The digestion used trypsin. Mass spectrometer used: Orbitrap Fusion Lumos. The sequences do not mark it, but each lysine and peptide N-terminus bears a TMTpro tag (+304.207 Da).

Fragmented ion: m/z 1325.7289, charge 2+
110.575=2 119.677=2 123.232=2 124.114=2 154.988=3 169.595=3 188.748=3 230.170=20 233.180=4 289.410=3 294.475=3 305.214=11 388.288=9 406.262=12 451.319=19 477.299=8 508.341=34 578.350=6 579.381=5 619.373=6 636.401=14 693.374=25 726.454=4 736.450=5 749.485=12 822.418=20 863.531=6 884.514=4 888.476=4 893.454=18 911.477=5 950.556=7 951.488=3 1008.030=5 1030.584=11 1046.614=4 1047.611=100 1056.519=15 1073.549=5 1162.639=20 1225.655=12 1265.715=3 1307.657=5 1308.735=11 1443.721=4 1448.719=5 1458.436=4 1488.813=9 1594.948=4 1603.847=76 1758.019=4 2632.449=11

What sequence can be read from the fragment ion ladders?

The precursor's neutral mass is 2649.443 Da, given m/z 1325.7289 and charge 2+.

Start at 19.018 (water plus a proton) and follow the y series from the C-terminus:
y1 451.319: +432.301 = K(+304.21)
y2 508.341: +57.022 = G
y3 636.401: +128.060 = Q
y4 749.485: +113.084 = L/I
y5 863.531: +114.046 = N
y6 950.556: +87.025 = S
y7 1047.611: +97.055 = P
y8 1162.639: +115.028 = D
y9 1594.948: +432.309 = K(+304.21)
y10 1758.019: +163.071 = Y
Step from the last y ion to MH+: 892.43 = an open gap

b series read N-terminus first; origin at a proton (1.007):
b1 406.262: +405.255 = T with the terminal +304.21
b2 477.299: +71.037 = A
b3 578.350: +101.051 = T
b4 693.374: +115.024 = D
b5 822.418: +129.044 = E
b6 893.454: +71.036 = A
b7 1056.519: +163.065 = Y
b8 1488.813: +432.294 = K(+304.21)
b9 1603.847: +115.034 = D

The spectrum matches TATDEAYKDPSNLQGK, whose calculated mass is 2649.443 Da. The masses do not tell L from I, so that choice is not read from the ladders.

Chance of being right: 99%
What each peak is: 451.319 -> y1 +K, 508.341 -> y2 +G, 636.401 -> y3 +Q, 749.485 -> y4 +L, 863.531 -> y5 +N, 950.556 -> y6 +S, 1047.611 -> y7 +P, 1162.639 -> y8 +D, 1594.948 -> y9 +K, 1758.019 -> y10 +Y, 406.262 -> b1 +T, 477.299 -> b2 +A, 578.350 -> b3 +T, 693.374 -> b4 +D, 822.418 -> b5 +E, 893.454 -> b6 +A, 1056.519 -> b7 +Y, 1488.813 -> b8 +K, 1603.847 -> b9 +D, 951.488 -> b12 2+ +PSN, 1008.030 -> b13 2+ +L, 619.373 -> y3-NH3, 1030.584 -> y7-NH3, 305.214 -> whole tag